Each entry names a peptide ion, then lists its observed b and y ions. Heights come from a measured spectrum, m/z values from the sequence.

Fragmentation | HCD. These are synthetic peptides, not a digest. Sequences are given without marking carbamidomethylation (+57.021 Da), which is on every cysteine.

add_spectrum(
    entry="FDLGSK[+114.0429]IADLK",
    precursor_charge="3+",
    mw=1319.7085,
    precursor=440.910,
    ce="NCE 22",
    ions=[(147.1128, 120, "y1"), (223.6341, 10, "y4^2"), (260.1969, 750, "y2"), (263.1026, 640, "b2"), (280.1761, 50, "y5^2"), (375.2238, 160, "y3"), (376.1867, 100, "b3"), (381.6927, 90, "b6^2"), (401.2451, 100, "y6^2"), (433.2082, 60, "b4"), (438.2347, 50, "b7^2"), (444.7611, 180, "y7^2"), (446.2609, 740, "y4"), (473.2718, 470, "y8^2"), (520.2402, 60, "b5"), (529.8138, 1000, "y9^2"), (531.2667, 120, "b9^2"), (559.3450, 560, "y5"), (587.3273, 490, "y10^2"), (762.3781, 120, "b6"), (801.4828, 20, "y6"), (875.4622, 20, "b7"), (888.5149, 30, "y7"), (945.5364, 80, "y8"), (1061.5262, 20, "b9")]
)

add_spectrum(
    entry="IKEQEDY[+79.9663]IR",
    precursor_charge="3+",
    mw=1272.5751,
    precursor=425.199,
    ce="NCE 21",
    ions=[(175.1190, 30, "y1"), (242.1863, 20, "b2"), (288.2030, 60, "y2"), (314.6687, 20, "b5^2"), (323.6335, 20, "y4^2"), (372.1821, 30, "b6^2"), (388.1548, 20, "y5^2"), (499.2875, 20, "b4"), (516.7053, 40, "y7^2"), (531.2327, 100, "y3"), (580.7528, 1000, "y8^2"), (646.2596, 140, "y4"), (743.3570, 10, "b6"), (775.3022, 20, "y5")]
)

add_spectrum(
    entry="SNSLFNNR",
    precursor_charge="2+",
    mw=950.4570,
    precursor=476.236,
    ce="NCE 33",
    ions=[(175.1190, 180, "y1"), (202.0822, 350, "b2"), (289.1143, 140, "b3"), (289.1619, 50, "y2"), (403.2048, 250, "y3"), (550.2732, 1000, "y4"), (663.3573, 320, "y5"), (750.3893, 600, "y6")]
)

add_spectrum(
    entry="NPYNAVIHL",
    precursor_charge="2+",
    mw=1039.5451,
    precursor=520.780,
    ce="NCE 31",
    ions=[(132.1019, 260, "y1"), (212.1030, 110, "b2"), (269.1608, 1000, "y2"), (375.1663, 220, "b3"), (382.2449, 380, "y3"), (463.7584, 490, "y8^2"), (481.3133, 190, "y4"), (552.3504, 390, "y5"), (666.3933, 660, "y6"), (829.4567, 380, "y7")]
)

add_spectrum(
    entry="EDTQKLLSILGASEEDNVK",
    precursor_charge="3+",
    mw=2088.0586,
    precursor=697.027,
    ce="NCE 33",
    ions=[(147.1128, 80, "y1"), (245.0768, 40, "b2"), (246.1812, 40, "y2"), (346.1245, 20, "b3"), (360.2242, 110, "y3"), (410.6878, 30, "y7^2"), (458.2427, 40, "b8^2"), (474.1831, 60, "b4"), (475.2511, 120, "y4"), (531.2591, 10, "y10^2"), (602.2780, 30, "b5"), (604.2937, 210, "y5"), (715.3621, 100, "b6"), (733.3363, 180, "y6"), (820.3683, 440, "y7"), (828.4462, 100, "b7"), (891.4054, 220, "y8"), (915.4782, 250, "b8"), (948.4269, 1000, "y9"), (1028.5623, 170, "b9"), (1061.5110, 170, "y10"), (1261.6271, 10, "y12")]
)

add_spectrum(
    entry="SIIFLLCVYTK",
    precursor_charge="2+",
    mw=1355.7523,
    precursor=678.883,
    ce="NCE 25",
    ions=[(147.1128, 120, "y1"), (201.1234, 760, "b2"), (248.1605, 170, "y2"), (314.2074, 490, "b3"), (411.2238, 130, "y3"), (448.7491, 50, "y7^2"), (461.2758, 180, "b4"), (510.2922, 100, "y4"), (522.2833, 70, "y8^2"), (574.3599, 140, "b5"), (578.8254, 200, "y9^2"), (670.3229, 540, "y5"), (783.4069, 740, "y6"), (896.4910, 760, "y7"), (1043.5594, 1000, "y8"), (1156.6434, 480, "y9")]
)

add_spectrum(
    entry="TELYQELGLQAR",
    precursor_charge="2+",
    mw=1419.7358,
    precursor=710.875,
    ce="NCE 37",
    ions=[(175.1190, 120, "y1"), (231.0975, 1000, "b2"), (246.1561, 70, "y2"), (344.1816, 230, "b3"), (374.2146, 80, "y3"), (487.2987, 60, "y4"), (507.2449, 10, "b4"), (544.3202, 350, "y5"), (657.4042, 300, "y6"), (786.4468, 310, "y7"), (914.5054, 340, "y8"), (1077.5687, 280, "y9"), (1190.6528, 110, "y10")]
)